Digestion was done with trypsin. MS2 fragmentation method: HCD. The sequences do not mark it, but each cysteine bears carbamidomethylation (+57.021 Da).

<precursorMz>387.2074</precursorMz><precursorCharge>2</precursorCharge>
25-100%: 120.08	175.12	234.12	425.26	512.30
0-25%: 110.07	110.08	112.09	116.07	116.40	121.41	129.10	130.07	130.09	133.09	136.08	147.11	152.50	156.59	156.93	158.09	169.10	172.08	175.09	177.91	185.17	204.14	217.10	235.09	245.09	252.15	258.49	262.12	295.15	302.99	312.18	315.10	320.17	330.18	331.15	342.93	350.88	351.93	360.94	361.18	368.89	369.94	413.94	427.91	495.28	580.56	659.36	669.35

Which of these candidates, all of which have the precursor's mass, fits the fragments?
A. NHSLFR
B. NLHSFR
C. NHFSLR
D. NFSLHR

Option D.

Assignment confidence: almost certain, 99%
Ion assignments: 175.12 = y1 | 312.18 = y2 | 425.26 = y3 | 512.30 = y4 | 330.18 = y5(2+) | 262.12 = b2 | 158.09 = y1-17 | 295.15 = y2-17 | 245.09 = b2-17 | 331.15 = b3-18 | 234.12 = a2 | 110.07 = immonium H | 112.09 = immonium R-17 | 120.08 = immonium F